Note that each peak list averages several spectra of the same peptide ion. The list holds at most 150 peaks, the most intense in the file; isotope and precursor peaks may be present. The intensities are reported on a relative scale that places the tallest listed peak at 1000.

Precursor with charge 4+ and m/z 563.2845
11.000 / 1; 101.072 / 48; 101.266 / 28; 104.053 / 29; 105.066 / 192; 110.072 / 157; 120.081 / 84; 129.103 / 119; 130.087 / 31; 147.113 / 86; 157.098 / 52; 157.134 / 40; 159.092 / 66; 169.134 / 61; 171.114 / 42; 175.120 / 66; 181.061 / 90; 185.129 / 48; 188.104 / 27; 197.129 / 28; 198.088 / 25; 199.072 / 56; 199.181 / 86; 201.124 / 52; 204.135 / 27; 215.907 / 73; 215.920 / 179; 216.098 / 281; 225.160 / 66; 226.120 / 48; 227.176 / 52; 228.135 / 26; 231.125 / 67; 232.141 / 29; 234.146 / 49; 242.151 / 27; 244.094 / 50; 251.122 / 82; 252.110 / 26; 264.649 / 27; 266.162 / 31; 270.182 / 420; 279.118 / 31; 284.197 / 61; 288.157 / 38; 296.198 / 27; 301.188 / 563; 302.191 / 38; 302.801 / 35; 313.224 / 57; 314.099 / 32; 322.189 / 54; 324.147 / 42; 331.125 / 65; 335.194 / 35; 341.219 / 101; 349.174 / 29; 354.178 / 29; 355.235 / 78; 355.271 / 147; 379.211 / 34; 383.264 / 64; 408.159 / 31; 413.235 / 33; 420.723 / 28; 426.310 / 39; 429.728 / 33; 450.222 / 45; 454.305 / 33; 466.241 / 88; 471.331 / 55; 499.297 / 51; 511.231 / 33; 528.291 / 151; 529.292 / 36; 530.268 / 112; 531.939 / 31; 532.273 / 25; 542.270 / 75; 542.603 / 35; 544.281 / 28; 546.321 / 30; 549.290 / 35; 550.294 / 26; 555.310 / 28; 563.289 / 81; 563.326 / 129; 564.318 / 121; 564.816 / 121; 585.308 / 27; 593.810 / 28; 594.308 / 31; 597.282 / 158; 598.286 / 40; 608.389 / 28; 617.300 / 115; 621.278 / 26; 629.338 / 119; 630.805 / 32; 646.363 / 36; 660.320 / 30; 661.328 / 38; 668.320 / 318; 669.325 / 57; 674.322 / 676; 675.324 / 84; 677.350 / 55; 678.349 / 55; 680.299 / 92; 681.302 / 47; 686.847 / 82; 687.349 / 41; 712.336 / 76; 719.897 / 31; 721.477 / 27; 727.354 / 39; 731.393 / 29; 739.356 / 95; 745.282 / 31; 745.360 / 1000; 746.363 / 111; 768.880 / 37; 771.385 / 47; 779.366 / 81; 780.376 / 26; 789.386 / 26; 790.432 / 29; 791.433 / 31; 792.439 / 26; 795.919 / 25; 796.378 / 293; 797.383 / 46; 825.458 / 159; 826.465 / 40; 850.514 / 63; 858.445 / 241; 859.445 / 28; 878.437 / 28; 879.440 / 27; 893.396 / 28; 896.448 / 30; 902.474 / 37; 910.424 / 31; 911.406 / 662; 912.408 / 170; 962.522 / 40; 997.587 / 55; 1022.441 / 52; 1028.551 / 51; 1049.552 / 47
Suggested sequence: ALHDENVVWHSHPVTPQQR
Match confidence: probable, 90%
Modifications: none
Theoretical neutral mass: 2249.1090 Da
Explained intensity: 14%
Backbone bonds with an ion: 12 of 18
Residues whose order the peaks leave open: A1-L2, D4-N6, P13-V14, P16-Q18
Peak annotations:
101.07,imm. Q
110.07,imm. H
157.13,a2+
159.09,imm. W
175.12,y1+
185.13,b2+
264.65,y4++
322.19,b3+
413.24,y7++
528.29,y4+
529.29,y4+ isotope
563.29,precursor++++
593.81,y10++
594.31,y10++ isotope
629.34,y5+
680.30,b6+
681.30,b6+ isotope
686.85,y11++
687.35,y11++ isotope
779.37,b7+
780.38,b7+ isotope
825.46,y7+
826.47,y7+ isotope
878.44,b8+
879.44,b8+ isotope
962.52,y8+
1049.55,y9+

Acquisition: The origin of the sample is Escherichia coli. Tandem mass spectra were obtained by HCD.